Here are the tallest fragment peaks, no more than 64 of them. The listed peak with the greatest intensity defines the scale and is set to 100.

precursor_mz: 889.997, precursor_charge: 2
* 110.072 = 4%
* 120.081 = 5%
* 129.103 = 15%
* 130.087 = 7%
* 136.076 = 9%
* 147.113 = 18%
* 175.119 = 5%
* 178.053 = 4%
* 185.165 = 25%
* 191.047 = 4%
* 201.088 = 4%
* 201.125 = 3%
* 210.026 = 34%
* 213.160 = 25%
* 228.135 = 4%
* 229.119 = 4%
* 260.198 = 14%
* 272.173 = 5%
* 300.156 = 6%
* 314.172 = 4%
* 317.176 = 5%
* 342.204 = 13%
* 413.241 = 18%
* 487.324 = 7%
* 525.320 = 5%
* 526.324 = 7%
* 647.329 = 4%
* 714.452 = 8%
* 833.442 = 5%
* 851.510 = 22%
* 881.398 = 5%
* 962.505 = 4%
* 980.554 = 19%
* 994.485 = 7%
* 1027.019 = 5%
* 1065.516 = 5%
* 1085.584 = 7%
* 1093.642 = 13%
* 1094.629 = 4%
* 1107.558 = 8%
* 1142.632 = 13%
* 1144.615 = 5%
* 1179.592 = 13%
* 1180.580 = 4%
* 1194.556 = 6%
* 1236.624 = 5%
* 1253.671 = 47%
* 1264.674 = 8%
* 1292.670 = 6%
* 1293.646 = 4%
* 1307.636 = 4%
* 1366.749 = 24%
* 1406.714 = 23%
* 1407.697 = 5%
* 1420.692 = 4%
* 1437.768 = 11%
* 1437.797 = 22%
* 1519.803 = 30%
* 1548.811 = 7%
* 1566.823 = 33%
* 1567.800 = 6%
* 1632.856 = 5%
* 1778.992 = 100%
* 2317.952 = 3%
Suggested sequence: LVEALC(cam)LEHNINLIK (firm, 99%)
Mods: carbamidomethylation on C6; Calculated mass: 1777.9760 Da; Backbone bonds with an ion: 13 of 14; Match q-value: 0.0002; Organism: Acanthamoeba castellanii; Measured neutral mass: 1777.979 Da; Order not fixed by the main ion series: L1-V2
Fragment matches: 110.072 (immonium H), 129.103 (y1-H2O), 130.087 (y1-NH3), 147.113 (y1), 185.165 (a2), 201.088 (internal EA), 201.125 (internal VE-CO), 213.160 (b2), 228.135 (internal NI), 229.119 (internal VE), 260.198 (y2), 300.156 (internal VEA), 314.172 (internal EAL), 342.204 (b3), 413.241 (b4), 487.324 (y4), 526.324 (b5), 714.452 (y6), 851.510 (y7), 980.554 (y8), 1093.642 (y9), 1179.592 (b10), 1253.671 (y10), 1264.674 (a11), 1292.670 (b11), 1366.749 (y11), 1406.714 (b12), 1437.797 (y12), 1519.803 (b13), 1548.811 (y13-H2O), 1566.823 (y13), 1778.992 (precursor)

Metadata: The sample comes from Acanthamoeba castellanii str. Neff. Experimental condition: strain: Neff; material: purified mature cyst walls. Proteolytic enzyme: trypsin.